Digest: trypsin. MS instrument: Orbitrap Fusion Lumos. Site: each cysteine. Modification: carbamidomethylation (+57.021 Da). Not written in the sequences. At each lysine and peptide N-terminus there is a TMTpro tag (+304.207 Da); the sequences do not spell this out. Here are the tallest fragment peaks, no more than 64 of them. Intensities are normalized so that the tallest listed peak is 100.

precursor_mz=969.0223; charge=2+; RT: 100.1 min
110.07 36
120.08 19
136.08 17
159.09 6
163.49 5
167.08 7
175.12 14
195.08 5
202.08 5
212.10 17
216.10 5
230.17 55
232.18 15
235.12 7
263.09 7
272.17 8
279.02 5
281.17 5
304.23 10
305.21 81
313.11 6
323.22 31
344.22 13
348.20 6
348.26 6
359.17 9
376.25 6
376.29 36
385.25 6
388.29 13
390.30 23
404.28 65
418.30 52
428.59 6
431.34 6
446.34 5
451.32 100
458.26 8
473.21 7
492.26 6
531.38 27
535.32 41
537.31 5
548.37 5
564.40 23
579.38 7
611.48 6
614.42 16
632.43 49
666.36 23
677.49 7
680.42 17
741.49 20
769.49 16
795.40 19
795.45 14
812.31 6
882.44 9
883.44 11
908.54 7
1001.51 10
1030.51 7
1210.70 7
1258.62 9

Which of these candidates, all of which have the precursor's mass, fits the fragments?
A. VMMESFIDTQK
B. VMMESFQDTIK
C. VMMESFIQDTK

A, i.e. VMMESFIDTQK.

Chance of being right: 99%
Matched peaks: 451.32 y1 +K; 579.38 y2 +Q; 680.42 y3 +T; 795.45 y4 +D; 908.54 y5 +I; 404.28 b1 +V; 535.32 b2 +M; 666.36 b3 +M; 795.40 b4 +E; 882.44 b5 +S; 376.29 a1; 120.08 imm F; 305.21 whole tag